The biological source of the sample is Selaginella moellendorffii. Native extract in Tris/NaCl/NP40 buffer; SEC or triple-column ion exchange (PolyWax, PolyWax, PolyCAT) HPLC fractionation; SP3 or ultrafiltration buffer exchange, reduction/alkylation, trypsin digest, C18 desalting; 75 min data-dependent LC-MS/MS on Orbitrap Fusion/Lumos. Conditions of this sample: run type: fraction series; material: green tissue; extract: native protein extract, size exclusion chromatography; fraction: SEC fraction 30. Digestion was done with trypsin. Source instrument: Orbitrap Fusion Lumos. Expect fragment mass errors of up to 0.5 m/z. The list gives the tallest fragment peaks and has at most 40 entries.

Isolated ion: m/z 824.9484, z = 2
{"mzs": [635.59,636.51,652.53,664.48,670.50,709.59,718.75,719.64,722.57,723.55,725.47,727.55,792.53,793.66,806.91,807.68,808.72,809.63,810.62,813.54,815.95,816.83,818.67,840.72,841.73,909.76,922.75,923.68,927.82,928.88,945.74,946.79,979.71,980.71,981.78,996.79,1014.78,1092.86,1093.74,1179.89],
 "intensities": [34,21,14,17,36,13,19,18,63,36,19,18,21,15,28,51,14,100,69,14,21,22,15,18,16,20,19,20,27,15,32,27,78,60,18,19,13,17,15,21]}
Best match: VIAGESLGISSPVYTR
Est. probability: 99%
Formula: C73H121N19O24; Theoretical neutral mass: 1647.8832 Da; Error: -0.6 ppm; Share of listed intensity explained: 56%; Measured neutral mass: 1647.882 Da
Assigned peaks: [(809.63, "y7"), (979.71, "y9"), (722.57, "y6"), (980.71, "y9 iso1"), (670.50, "b7"), (723.55, "y6 iso1"), (635.59, "y5"), (927.82, "b10"), (1179.89, "y11"), (909.76, "b10-H2O"), (922.75, "y8"), (996.79, "b11-H2O"), (840.72, "b9"), (727.55, "b8"), (1092.86, "y10"), (928.88, "b10 iso1"), (652.53, "b7-H2O"), (709.59, "b8-H2O"), (1014.78, "b11")]